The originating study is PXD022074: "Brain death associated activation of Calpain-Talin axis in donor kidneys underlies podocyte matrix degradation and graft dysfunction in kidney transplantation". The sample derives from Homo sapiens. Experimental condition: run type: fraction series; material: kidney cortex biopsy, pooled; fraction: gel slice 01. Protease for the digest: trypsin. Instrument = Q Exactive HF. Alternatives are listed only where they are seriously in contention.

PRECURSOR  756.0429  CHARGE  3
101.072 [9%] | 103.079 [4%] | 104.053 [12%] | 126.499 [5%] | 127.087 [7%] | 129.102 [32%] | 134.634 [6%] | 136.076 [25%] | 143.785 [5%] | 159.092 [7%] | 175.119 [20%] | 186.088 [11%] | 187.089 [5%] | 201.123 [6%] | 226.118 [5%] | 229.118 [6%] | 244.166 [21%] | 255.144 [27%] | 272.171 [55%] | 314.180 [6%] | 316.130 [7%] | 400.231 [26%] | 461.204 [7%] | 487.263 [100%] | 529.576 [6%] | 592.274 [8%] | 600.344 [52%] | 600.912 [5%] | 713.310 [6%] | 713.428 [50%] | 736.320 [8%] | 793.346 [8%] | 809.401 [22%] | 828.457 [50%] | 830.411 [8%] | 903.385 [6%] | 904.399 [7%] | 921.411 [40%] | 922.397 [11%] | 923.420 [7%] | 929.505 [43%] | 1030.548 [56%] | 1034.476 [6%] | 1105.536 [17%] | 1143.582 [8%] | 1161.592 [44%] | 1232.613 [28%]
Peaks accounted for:
m/z 175.12: y1 +R
m/z 272.17: y2 +P
m/z 400.23: y3 +Q
m/z 487.26: y4 +S
m/z 600.34: y5 +L
m/z 713.43: y6 +L
m/z 828.46: y7 +N(deam)
m/z 929.51: y8 +T
m/z 1030.55: y9 +T
m/z 1161.59: y10 +M
m/z 1232.61: y11 +A
m/z 809.40: y15++
m/z 186.09: b2 +AN
m/z 314.18: b3 +K
m/z 592.27: b5 +YD
m/z 736.32: b7 +GS
m/z 793.35: b8 +G
m/z 921.41: b9 +Q
m/z 461.20: b9++
m/z 1034.48: b10 +I
m/z 1105.54: b11 +A
m/z 255.14: y2-NH3
m/z 1143.58: y10-H2O
m/z 903.39: b9-H2O
m/z 201.12: int(LS)
m/z 226.12: int(QP)
m/z 229.12: int(N(deam)L)
m/z 101.07: imm(Q)
m/z 104.05: imm(M)
m/z 136.08: imm(Y)
Peptide candidates:
- ANKYDGSGQIAMTTN(deam)LLSQPR 99%
Molecular formula: C95H156N28O34S
Calculated mass: 2265.1059 Da
Protein match: Low-density lipoprotein receptor-related protein 2 (LRP2, P98164)
Protein positions: 2618-2638
Organism: Homo sapiens
Residues whose order the peaks leave open: A1-N2, Y4-D5